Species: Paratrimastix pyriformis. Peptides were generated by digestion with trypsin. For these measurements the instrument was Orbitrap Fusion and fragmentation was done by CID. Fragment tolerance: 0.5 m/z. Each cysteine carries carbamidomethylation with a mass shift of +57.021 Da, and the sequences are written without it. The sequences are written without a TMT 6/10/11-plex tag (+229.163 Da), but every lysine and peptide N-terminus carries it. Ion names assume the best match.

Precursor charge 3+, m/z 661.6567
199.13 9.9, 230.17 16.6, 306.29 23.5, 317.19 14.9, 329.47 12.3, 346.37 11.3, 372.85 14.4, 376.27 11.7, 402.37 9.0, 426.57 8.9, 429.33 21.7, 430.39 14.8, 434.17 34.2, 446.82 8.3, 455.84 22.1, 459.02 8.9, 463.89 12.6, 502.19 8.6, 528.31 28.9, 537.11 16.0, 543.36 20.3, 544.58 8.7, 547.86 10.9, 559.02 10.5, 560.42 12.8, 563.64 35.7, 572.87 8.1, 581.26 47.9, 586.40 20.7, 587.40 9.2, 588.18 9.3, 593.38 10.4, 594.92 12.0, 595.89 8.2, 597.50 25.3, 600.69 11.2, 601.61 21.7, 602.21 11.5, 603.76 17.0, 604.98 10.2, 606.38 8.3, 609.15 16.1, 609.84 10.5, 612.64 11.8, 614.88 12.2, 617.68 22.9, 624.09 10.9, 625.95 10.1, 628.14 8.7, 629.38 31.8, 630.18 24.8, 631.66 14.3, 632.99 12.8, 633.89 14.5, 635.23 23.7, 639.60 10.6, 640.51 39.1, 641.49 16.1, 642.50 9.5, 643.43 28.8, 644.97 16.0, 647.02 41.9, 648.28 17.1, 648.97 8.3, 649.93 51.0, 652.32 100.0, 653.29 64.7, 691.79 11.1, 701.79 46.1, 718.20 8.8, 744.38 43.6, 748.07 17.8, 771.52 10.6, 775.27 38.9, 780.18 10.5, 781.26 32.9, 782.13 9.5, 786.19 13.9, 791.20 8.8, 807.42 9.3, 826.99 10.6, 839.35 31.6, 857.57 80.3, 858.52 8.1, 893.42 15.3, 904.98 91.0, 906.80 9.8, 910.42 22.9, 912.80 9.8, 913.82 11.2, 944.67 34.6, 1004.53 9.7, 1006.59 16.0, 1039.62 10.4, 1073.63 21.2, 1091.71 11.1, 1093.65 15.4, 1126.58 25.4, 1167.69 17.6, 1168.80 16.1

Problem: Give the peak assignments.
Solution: 306.29 [y2]; 434.17 [y3]; 581.26 [y4]; 652.32 [y5]; 781.26 [y6]; 910.42 [y7]; 455.84 [y7++]; 1126.58 [y9]; 563.64 [y9++]; 597.50 [b4]; 744.38 [b5]; 857.57 [b6]; 944.67 [b7]; 1073.63 [b8]; 701.79 [b11++]; 775.27 [b12++]; 839.35 [b13++]; 904.98 [b14++]; 782.13 [y6 M+1]; 858.52 [b6 M+1]

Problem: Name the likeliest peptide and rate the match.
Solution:
  PVGNFLSEEEAM(ox)QMR: 98%